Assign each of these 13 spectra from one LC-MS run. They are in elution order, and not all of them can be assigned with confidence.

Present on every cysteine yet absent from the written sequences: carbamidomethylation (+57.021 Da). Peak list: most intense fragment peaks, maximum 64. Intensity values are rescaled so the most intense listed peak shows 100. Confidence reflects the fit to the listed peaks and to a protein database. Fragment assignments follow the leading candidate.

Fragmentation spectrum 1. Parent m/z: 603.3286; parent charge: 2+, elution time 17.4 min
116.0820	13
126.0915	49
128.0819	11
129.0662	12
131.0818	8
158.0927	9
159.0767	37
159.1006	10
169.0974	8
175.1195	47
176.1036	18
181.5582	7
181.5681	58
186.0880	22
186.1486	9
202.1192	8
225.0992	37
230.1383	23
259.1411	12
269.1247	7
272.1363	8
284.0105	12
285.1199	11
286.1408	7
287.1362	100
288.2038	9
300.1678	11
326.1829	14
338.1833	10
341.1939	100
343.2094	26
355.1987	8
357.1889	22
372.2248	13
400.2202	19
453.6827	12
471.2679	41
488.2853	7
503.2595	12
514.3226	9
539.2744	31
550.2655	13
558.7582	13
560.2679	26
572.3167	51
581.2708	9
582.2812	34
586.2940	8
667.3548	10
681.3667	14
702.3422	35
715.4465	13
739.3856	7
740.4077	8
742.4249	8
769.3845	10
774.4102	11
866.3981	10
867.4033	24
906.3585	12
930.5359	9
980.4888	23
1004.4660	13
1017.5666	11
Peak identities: 126.09 Imm-K(ac)-NH3; 158.09 y1-NH3+; 175.12 y1+; 715.45 y5+; 930.54 y7+; 1017.57 y8+
Top hit: STSSQSK[Acetyl]LK[Acetyl]R
Estimated probability: 40%
Alternatives: none in contention

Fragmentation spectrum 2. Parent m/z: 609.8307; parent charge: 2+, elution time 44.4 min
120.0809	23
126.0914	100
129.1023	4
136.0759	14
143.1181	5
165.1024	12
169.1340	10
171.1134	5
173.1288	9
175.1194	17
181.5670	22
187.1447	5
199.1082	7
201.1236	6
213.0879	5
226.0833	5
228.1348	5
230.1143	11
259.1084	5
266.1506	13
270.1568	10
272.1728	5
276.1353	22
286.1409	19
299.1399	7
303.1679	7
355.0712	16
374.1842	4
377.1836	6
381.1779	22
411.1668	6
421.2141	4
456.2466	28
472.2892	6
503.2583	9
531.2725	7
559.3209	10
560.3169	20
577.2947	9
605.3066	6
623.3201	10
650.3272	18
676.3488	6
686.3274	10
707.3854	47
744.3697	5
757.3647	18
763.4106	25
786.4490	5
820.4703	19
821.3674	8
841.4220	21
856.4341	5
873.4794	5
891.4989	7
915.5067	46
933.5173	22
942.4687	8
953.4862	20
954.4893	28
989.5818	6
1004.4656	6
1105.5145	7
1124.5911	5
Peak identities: 120.08 Imm-F; 126.09 Imm-K(ac)-NH3; 143.12 a1+; 175.12 y1+; 286.14 b2+; 456.25 b3+; 650.33 y5+; 763.41 y6+; 915.51 y7-H2O+; 933.52 y7+
Top hit: K[Acetyl]DK[Acetyl]INDFVR
Estimated probability: 90%
Alternatives: none in contention
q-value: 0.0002; Species: Saccharomyces cerevisiae; Order not fixed by the main ion series: K1-D2, N5-V8

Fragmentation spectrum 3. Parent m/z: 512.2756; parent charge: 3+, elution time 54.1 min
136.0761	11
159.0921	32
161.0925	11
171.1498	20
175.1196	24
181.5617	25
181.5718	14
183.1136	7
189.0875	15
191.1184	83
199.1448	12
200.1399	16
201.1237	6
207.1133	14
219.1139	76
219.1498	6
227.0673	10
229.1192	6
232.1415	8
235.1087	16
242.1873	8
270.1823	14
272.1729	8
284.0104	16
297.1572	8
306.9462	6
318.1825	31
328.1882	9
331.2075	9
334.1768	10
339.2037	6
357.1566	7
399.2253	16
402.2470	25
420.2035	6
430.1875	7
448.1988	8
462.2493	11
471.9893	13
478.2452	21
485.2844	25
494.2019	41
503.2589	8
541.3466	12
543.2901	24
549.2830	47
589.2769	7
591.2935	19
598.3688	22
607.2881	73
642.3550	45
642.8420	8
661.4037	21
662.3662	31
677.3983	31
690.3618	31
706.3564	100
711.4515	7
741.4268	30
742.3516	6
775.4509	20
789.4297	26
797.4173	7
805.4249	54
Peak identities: 159.09 Imm-W; 161.09 a2+; 175.12 y1+; 189.09 b2+; 357.16 b3-H2O+; 402.25 y3+; 485.28 y4-CH4SO+; 549.28 y4+; 598.37 y5-CH4SO+; 662.37 y5+; 711.45 y6-CH4SO+; 742.35 b7-H2O+; 775.45 y6+
Top hit: TSWAGSK[Acetyl]LIM[Oxidation]GK[Acetyl]R
Estimated probability: 90%
Alternatives: none in contention
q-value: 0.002; Species: Saccharomyces cerevisiae; Order not fixed by the main ion series: T1-S2, W3-K7, G11-K12

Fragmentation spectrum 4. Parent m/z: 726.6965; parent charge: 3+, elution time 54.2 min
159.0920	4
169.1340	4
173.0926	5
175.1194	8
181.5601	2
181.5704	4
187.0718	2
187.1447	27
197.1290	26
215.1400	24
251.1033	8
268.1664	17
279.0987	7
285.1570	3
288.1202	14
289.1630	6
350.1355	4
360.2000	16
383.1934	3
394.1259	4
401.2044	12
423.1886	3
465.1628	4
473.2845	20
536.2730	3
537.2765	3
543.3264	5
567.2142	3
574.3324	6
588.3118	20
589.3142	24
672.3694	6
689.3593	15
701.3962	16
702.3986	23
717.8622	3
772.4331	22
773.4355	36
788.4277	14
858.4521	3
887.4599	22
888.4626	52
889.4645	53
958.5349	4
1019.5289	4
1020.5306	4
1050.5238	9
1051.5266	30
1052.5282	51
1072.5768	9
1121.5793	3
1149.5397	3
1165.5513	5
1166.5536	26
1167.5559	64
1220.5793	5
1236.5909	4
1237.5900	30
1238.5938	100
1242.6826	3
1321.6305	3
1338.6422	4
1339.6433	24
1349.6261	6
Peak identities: 175.12 y1+; 574.33 y5+; 689.36 y6+; 788.43 y7+; 958.53 y8+; 1072.58 y9+; 1242.68 y10+
Top hit: SNGM[Oxidation]CGSIIK[Acetyl]NK[Acetyl]VDVNVSR
Estimated probability: 35%
Alternatives: none in contention

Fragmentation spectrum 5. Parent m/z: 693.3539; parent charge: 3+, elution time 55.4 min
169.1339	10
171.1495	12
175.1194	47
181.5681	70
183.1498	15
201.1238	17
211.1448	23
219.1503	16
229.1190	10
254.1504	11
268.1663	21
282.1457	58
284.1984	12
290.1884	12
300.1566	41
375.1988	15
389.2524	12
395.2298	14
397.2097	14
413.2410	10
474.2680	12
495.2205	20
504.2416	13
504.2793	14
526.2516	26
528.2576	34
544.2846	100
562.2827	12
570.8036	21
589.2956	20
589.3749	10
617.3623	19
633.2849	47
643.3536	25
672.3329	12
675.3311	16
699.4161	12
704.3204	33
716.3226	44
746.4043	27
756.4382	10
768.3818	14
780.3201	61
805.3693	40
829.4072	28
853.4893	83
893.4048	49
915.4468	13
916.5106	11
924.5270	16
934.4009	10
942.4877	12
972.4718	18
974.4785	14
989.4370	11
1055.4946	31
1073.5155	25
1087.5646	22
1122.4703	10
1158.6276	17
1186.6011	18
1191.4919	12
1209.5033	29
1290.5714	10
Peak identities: 175.12 y1+; 544.28 y5+; 643.35 y6+; 756.44 y7+; 853.49 y8+; 924.53 y9+
Top hit: EDDK[Acetyl]PK[Acetyl]EEVAPLVPSANR
Estimated probability: 35%
Alternatives: none in contention

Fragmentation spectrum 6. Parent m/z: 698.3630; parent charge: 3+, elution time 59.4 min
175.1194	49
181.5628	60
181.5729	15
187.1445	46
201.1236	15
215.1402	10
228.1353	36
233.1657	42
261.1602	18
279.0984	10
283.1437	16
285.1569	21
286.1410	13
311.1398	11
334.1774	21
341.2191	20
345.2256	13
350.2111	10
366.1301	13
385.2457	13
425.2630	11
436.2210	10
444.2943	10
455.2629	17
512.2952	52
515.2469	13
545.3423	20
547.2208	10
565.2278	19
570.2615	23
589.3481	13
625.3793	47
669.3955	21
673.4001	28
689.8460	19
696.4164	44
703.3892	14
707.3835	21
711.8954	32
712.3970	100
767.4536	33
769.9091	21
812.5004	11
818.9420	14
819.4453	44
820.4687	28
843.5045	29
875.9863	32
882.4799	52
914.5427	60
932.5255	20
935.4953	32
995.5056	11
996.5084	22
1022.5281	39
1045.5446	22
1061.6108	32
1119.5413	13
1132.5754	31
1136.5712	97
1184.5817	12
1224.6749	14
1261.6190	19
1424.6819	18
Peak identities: 175.12 y1+; 187.14 a2+; 215.14 b2+; 366.13 int(SYD); 385.25 b3+; 425.26 y3+; 455.26 int(K[Acetyl]NK[Acetyl]); 512.30 y4+; 625.38 y5+; 669.40 b5+; 696.42 y6+; 767.45 y7+; 882.48 y8+; 996.51 y16++; 1045.54 y9+; 1132.58 y10+; 1261.62 y11+; 1424.68 y12+
Top hit: TLK[Acetyl]NK[Acetyl]YESYDAALSLHR
Estimated probability: 90%
Alternatives: none in contention
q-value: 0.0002; Species: Saccharomyces cerevisiae; Order not fixed by the main ion series: N4-K5, L15-H16

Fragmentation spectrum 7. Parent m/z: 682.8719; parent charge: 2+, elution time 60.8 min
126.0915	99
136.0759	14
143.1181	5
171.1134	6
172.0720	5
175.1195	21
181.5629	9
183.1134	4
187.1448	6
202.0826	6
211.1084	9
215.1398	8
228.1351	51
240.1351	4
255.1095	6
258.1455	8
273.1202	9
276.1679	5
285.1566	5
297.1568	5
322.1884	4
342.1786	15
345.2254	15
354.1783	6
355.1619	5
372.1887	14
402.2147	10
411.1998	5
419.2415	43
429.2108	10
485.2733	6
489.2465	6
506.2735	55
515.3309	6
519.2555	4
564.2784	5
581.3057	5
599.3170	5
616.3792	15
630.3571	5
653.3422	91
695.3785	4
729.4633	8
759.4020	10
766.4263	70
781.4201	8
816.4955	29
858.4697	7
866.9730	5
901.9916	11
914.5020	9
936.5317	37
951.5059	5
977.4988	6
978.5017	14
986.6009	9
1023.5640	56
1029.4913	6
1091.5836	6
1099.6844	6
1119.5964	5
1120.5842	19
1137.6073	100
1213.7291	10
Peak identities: 126.09 Imm-K(ac)-NH3; 143.12 Imm-K(ac); 175.12 y1+; 202.08 int(NS); 211.11 b2-NH3+; 228.14 b2+; 240.14 int(SK[Acetyl]-H2O); 258.15 int(SK[Acetyl]); 285.16 int(K[Acetyl]N); 322.19 y2+; 342.18 b3+; 354.18 int(K[Acetyl]NS-H2O); 372.19 int(K[Acetyl]NS); 402.21 y3-NH3+; 411.20 b4-H2O+; 419.24 y3+; 429.21 b4+; 485.27 int(NSK[Acetyl]I); 489.25 y4-NH3+; 506.27 y4+; 581.31 b5-H2O+; 599.32 b5+; 653.34 y5+; 695.38 b6-NH3+; 766.43 y6+; 936.53 y7+; 1023.56 y8+; 1119.60 y9-H2O+; 1120.58 y9-NH3+; 1137.61 y9+
Top hit: GK[Acetyl]NSK[Acetyl]IFSPFR
Estimated probability: 90%
Alternatives: none in contention
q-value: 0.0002; Species: Saccharomyces cerevisiae; Order not fixed by the main ion series: G1-K2

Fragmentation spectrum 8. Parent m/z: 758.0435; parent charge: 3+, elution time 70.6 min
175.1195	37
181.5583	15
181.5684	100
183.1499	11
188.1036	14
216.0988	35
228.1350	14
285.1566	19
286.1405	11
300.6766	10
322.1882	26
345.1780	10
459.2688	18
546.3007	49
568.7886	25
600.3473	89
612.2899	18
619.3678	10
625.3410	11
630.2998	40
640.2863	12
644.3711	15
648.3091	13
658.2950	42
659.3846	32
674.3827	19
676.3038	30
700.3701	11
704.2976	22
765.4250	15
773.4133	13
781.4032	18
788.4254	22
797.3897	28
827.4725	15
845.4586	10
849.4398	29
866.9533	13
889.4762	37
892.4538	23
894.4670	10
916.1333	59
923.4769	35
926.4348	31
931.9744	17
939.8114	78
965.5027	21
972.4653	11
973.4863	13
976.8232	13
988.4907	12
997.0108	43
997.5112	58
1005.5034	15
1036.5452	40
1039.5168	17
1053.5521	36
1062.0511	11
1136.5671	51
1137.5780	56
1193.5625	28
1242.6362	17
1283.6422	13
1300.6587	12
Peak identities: 175.12 y1+; 228.14 b2+; 568.79 y10++; 625.34 y5+; 797.39 y7+; 926.43 y8+; 1039.52 y9+; 1136.57 y10+; 1137.58 y10+ isotope; 1283.64 y11+
Top hit: LNSSK[Acetyl]LDGMFPLEGDAEHIR isolated at M+1
Estimated probability: 90%
Alternatives: none in contention
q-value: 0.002; Species: Saccharomyces cerevisiae; Order not fixed by the main ion series: L1-N2, S3-M9, G14-D15, A16-I19

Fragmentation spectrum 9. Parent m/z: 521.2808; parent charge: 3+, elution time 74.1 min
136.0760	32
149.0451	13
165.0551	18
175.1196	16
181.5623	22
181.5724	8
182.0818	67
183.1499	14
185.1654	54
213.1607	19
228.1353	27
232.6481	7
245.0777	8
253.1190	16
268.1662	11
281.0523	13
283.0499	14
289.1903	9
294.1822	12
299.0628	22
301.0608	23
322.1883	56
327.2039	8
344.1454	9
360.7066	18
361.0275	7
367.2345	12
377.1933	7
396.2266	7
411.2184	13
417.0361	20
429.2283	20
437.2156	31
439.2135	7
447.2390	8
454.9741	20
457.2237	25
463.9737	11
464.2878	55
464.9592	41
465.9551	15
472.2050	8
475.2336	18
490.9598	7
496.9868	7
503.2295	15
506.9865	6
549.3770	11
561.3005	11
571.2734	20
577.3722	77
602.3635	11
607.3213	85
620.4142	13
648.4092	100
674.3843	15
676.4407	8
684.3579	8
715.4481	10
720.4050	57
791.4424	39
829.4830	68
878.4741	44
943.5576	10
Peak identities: 175.12 y1+; 228.14 b2+; 322.19 y2+; 327.20 b3+; 344.15 int(VDE); 360.71 y5++; 377.19 b7-H2O++; 396.23 y6++; 437.22 y3+; 571.27 b5+; 607.32 y4+; 684.36 b6+; 720.41 y5+; 791.44 y6+; 878.47 y7+
Top hit: GK[Acetyl]VDELSALK[Acetyl]DFR
Estimated probability: 90%
Alternatives: none in contention
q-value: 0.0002; Species: Saccharomyces cerevisiae; Order not fixed by the main ion series: G1-K2, D4-E5

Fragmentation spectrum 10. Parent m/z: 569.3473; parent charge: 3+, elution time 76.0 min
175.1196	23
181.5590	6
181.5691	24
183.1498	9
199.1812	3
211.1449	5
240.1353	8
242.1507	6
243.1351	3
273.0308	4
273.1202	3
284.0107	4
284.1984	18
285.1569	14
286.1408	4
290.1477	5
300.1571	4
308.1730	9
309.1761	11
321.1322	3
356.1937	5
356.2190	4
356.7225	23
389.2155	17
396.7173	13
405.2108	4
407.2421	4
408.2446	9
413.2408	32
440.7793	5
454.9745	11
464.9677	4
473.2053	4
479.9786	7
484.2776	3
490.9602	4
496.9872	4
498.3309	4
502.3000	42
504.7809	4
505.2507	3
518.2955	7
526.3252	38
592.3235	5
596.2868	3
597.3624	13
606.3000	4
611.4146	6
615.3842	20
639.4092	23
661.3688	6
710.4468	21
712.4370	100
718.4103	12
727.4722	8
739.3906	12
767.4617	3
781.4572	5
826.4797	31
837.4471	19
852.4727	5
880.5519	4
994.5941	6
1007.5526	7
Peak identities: 175.12 y1+; 183.15 int(PL-CO); 211.14 int(PL); 242.15 int(AK[Acetyl]); 243.14 int(EL); 273.12 y2-NH3+; 284.20 b2+; 285.16 int(K[Acetyl]N); 290.15 y2+; 300.16 int(K[Acetyl]E); 356.19 int(AK[Acetyl]N); 356.22 int(ELI); 356.72 y6++; 389.22 y3+; 413.24 b3+; 440.78 b7++; 498.33 a4+; 502.30 y4+; 526.33 b4+; 611.41 a5+; 615.38 y5+; 639.41 b5+; 710.45 b6+; 712.44 y6+; 826.48 y7+; 880.55 b7+; 994.59 b8+
Top hit: IK[Acetyl]ELIAK[Acetyl]NPLLVDR
Estimated probability: 70%
Alternatives: [Acetyl]-IKELIAK[Acetyl]NPLLVDR, 15%
The peaks do not settle the modification site.
Species: Saccharomyces cerevisiae

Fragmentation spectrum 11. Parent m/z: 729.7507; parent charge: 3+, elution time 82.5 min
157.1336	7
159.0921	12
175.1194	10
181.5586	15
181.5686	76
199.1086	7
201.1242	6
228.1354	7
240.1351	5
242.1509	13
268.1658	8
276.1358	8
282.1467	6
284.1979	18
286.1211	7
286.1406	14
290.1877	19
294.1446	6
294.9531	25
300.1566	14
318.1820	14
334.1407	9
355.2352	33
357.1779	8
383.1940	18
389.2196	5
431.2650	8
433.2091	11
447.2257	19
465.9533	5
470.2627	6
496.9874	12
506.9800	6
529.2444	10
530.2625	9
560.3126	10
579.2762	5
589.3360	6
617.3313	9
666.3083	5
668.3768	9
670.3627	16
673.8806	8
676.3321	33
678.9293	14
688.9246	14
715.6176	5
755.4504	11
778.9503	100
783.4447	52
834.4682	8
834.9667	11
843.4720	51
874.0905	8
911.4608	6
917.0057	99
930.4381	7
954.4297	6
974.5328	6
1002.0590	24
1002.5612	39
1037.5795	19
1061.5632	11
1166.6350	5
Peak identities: 157.13 a2+; 175.12 y1+; 355.24 b3+; 389.22 int(AK[Acetyl]F); 447.23 int(K[Acetyl]FE); 668.38 y16+++; 673.88 y11++; 778.95 y13++; 834.47 y14-H2O++; 834.97 y14-NH3++; 843.47 y14++; 917.01 y15++; 1002.06 y16++; 1002.56 y16++ isotope; 1037.58 y17++
Top hit: IAK[Acetyl]FEPLFSVISSK[Acetyl]QRPR
Estimated probability: 40%
Alternatives: none in contention

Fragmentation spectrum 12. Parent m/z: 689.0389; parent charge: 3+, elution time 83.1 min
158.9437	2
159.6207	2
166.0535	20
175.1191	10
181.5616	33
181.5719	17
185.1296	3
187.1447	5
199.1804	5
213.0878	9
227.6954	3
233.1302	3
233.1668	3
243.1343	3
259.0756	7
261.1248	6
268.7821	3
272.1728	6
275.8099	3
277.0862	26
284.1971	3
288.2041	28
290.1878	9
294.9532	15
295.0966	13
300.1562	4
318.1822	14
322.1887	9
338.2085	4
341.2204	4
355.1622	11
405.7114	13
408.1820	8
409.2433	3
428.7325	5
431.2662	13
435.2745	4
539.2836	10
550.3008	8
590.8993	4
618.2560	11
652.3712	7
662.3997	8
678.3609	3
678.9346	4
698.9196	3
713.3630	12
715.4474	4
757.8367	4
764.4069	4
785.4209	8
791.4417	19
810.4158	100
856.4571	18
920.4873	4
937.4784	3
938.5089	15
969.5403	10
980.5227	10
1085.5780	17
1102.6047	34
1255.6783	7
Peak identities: 175.12 y1+; 185.13 b2+; 233.13 int(PY-CO); 261.12 int(PY); 288.20 y2+; 290.19 int(FK[Acetyl]-CO); 300.16 int(K[Acetyl]E); 318.18 int(FK[Acetyl]); 322.19 b3+; 341.22 int(LGK[Acetyl]); 405.71 y6++; 435.27 b4+; 550.30 y4+; 662.40 b6+; 713.36 y5+; 791.44 b7+; 810.42 y6+; 937.48 b15-NH3++; 938.51 b8+; 980.52 y7+; 1085.58 b9+; 1255.68 b10+
Top hit: LAHLGK[Acetyl]EFFK[Acetyl]PYFDLR
Estimated probability: 90%
Alternatives: none in contention
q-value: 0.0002; Species: Saccharomyces cerevisiae; Order not fixed by the main ion series: L1-A2, G5-K6, F13-D14

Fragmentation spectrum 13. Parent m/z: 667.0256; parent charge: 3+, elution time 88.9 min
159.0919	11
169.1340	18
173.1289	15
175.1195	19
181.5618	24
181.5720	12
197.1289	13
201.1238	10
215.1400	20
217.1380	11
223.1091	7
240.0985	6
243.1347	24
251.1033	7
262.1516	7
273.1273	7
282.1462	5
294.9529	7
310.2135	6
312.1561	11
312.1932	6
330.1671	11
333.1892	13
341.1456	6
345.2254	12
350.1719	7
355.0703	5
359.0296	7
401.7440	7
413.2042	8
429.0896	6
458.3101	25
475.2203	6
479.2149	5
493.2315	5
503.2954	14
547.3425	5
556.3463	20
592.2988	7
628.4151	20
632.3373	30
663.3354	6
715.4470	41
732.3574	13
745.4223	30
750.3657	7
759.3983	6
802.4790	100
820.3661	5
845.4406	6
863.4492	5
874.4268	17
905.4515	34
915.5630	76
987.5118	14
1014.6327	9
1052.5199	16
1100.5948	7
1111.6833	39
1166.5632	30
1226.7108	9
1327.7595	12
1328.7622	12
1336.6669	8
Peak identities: 175.12 y1+; 217.14 a2+; 759.40 y6+; 874.43 y7+; 987.51 y8+; 1100.59 y9+
Top hit: MIADGAK[Acetyl]K[Acetyl]ILDEINLDR
Estimated probability: 35%
Alternatives: none in contention

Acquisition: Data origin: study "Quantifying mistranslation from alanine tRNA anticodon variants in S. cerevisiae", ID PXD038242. Organism of origin: Saccharomyces cerevisiae. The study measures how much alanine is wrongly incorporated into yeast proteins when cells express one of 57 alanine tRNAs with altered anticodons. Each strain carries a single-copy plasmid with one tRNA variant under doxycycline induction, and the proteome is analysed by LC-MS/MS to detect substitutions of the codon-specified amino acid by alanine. Experimental condition: material: cells; medium: medium lacking leucine and uracil. The protein sample was treated with trypsin for digestion. Tandem mass spectra were obtained on Orbitrap Eclipse by means of HCD fragmentation.